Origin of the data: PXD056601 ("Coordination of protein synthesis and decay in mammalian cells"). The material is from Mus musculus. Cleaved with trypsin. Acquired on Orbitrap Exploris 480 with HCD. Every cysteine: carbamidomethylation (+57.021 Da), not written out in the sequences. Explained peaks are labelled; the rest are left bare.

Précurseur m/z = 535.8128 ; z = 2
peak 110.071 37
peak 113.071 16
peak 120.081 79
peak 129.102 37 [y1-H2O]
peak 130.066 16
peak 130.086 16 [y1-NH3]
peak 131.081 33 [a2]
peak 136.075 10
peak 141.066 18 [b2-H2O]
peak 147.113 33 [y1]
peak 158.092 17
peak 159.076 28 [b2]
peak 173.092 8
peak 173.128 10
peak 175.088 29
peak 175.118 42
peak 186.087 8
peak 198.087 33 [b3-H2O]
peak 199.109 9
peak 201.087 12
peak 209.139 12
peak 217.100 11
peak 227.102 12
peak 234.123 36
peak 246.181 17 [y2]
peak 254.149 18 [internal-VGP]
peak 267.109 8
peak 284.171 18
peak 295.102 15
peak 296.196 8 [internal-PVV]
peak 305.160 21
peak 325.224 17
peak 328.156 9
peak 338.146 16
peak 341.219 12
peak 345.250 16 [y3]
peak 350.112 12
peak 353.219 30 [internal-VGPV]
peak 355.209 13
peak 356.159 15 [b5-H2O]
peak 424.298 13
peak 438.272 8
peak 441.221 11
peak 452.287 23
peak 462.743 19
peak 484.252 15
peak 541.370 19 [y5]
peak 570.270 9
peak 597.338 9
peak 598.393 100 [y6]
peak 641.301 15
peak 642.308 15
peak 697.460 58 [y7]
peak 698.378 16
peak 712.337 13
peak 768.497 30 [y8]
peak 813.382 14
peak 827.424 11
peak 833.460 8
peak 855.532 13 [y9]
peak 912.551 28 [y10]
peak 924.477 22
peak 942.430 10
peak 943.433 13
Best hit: GTGSAVGPVVVK
Estimated confidence: 0.99
Calculated monoisotopic mass: 1069.6132 Da
Error: -2.0 ppm
Share of listed intensity explained: 42%
Bonds covered: 9 of 11
From protein: Fos-related antigen 2 (Fosl2, P47930)
Organism: Mus musculus
Precursor neutral mass: 1069.611 Da
Order taken from the database: G1-T2, P8-V9
Probably co-isolated: MAEESLETAAEHER (3+), giving y1 175.118, y3 441.221, y5 641.301, y6 712.337, y7 813.382, y8 942.430